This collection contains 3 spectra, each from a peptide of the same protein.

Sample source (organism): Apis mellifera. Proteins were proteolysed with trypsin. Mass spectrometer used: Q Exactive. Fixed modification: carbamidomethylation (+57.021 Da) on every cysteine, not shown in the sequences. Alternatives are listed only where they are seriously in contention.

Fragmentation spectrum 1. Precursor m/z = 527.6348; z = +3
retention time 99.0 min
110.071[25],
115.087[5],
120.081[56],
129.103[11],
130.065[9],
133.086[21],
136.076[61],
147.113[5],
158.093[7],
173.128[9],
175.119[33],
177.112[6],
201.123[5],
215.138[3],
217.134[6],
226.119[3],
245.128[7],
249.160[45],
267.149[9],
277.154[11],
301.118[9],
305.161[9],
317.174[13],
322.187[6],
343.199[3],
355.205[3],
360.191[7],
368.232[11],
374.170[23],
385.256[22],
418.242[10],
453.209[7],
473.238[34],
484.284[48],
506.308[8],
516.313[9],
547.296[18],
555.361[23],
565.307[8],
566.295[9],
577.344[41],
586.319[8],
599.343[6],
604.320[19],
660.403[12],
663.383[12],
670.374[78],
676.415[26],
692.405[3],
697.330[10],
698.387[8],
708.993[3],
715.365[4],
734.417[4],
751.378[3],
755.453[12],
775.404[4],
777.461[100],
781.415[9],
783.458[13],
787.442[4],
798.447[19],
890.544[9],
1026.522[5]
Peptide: RIVDWLQDAVPLR - 99%
Assigned peaks: {"175.119": "y1", "385.256": "y3", "555.361": "y5", "798.447": "y7", "484.284": "b4", "670.374": "b5", "783.458": "b6", "1026.522": "b8", "158.093": "y1-NH3", "368.232": "y3-NH3", "781.415": "y7-NH3", "755.453": "a6"}

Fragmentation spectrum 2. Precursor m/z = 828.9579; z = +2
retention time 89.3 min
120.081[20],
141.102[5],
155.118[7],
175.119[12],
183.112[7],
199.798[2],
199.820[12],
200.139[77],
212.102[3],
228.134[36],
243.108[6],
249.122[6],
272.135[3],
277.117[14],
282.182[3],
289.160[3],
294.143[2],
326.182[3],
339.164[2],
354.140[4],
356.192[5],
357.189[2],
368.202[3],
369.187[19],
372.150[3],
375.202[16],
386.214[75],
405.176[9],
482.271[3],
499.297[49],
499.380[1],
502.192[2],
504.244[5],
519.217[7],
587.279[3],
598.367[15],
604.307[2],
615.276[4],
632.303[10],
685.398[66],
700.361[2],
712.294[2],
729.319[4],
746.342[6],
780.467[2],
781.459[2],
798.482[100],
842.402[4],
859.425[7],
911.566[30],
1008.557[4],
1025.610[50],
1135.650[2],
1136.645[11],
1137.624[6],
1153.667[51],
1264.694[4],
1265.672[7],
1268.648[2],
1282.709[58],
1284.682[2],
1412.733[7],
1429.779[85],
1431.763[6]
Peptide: NIFEQNILSVLPNR - 99%
Assigned peaks: {"175.119": "y1", "289.160": "y2", "386.214": "y3", "499.297": "y4", "598.367": "y5", "685.398": "y6", "798.482": "y7", "911.566": "y8", "1025.610": "y9", "1153.667": "y10", "1282.709": "y11", "1429.779": "y12", "228.134": "b2", "375.202": "b3", "504.244": "b4", "632.303": "b5", "746.342": "b6", "859.425": "b7", "272.135": "y2-NH3", "368.202": "y3-H2O", "369.187": "y3-NH3", "482.271": "y4-NH3", "780.467": "y7-H2O", "781.459": "y7-NH3", "1135.650": "y10-H2O", "1136.645": "y10-NH3", "1264.694": "y11-H2O", "1265.672": "y11-NH3", "357.189": "b3-H2O", "615.276": "b5-NH3", "729.319": "b6-NH3", "842.402": "b7-NH3", "200.139": "a2", "604.307": "a5", "212.102": "int(PN)", "243.108": "int(QN)", "249.122": "int(FE-CO)", "277.117": "int(FE)", "354.140": "int(EQN-H2O)", "356.192": "int(QNI)", "372.150": "int(EQN)", "405.176": "int(FEQ)", "519.217": "int(FEQN)", "120.081": "immonium F"}

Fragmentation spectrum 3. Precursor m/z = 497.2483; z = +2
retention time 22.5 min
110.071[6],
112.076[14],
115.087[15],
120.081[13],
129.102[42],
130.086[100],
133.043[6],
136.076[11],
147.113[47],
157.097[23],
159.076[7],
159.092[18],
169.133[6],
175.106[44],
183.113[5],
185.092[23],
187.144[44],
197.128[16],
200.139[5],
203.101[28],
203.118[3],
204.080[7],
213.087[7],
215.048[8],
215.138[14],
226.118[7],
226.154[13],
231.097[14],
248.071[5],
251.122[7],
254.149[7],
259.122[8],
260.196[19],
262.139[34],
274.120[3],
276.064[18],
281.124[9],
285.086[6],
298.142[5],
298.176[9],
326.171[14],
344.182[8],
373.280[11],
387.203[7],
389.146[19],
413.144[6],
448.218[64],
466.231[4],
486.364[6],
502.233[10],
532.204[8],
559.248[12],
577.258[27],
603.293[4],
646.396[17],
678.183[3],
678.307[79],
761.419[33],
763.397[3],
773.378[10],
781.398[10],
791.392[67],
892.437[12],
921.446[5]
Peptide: TTLTEWDK - 99%
Assigned peaks: {"147.113": "y1", "262.139": "y2", "448.218": "y3", "577.258": "y4", "678.307": "y5", "791.392": "y6", "892.437": "y7", "203.101": "b2", "129.102": "y1-H2O", "130.086": "y1-NH3", "559.248": "y4-H2O", "773.378": "y6-H2O", "185.092": "b2-H2O", "298.176": "b3-H2O", "175.106": "a2", "187.144": "int(TL-CO)", "197.128": "int(TL-H2O)", "213.087": "int(TE-H2O)", "215.138": "int(TL)", "231.097": "int(TE)", "326.171": "int(LTE-H2O)", "344.182": "int(LTE)", "532.204": "int(TEWD)", "159.092": "immonium W"}

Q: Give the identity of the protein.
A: Alpha-tocopherol transfer protein isoform X1 (408361, A0A7M7GTT6).

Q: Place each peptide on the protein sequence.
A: TTLTEWDK (41-48), NIFEQNILSVLPNR (154-167), RIVDWLQDAVPLR (239-251).

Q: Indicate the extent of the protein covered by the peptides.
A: Coverage = 35/341 residues = 10%.